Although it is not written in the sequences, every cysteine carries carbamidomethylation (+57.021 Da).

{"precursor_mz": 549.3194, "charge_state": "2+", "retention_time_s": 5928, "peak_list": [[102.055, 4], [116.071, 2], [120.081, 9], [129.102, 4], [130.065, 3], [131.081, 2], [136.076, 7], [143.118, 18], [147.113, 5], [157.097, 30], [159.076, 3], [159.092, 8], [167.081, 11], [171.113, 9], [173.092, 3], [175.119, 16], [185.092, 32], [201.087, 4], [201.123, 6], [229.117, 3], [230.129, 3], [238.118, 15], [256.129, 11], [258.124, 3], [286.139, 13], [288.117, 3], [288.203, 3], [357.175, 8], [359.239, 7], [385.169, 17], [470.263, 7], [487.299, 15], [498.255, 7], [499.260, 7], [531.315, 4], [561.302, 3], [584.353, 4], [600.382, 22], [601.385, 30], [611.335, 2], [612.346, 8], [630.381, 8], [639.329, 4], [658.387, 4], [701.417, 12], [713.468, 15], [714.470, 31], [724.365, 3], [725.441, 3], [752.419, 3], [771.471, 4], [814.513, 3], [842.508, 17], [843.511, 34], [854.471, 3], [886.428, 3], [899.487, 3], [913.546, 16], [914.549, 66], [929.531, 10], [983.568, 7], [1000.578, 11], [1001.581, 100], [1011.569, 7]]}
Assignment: PSAELLQAIR
Reliability: 0.99
Chemical formula: C48H84N14O15
Calculated monoisotopic mass: 1096.6241 Da
Bonds covered: 9 of 9
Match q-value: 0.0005
Marked peaks:
ion	m/z
Imm-E	102.06
a2	157.10
b2-H2O	167.08
y1	175.12
b2	185.09
b3-H2O	238.12
b3	256.13
int. SAE	288.12
y2	288.20
a4	357.18
y3	359.24
b4	385.17
a5	470.26
y4	487.30
b5	498.26
y5	600.38
b6	611.34
y6	713.47
y7	842.51
y8	913.55
y9	1000.58

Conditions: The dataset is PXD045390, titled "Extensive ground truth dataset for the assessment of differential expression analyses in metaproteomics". Digestion was done with trypsin. Mass spectrometer: Orbitrap Exploris 480. Fragmentation method: HCD.